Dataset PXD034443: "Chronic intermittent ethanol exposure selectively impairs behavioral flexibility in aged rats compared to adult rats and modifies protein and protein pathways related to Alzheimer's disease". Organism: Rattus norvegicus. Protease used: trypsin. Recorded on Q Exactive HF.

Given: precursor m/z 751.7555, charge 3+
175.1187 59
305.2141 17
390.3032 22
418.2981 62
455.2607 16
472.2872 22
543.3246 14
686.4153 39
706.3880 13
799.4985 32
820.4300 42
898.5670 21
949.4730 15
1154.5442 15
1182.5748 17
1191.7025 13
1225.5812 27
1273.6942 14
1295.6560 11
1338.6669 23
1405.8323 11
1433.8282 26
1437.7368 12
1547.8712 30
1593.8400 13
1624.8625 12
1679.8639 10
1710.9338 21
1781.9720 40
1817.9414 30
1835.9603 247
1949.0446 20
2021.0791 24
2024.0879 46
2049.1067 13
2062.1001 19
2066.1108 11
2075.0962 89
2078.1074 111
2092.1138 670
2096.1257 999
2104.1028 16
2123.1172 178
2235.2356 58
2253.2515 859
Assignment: no confident match
Neutral mass: 2252.245 Da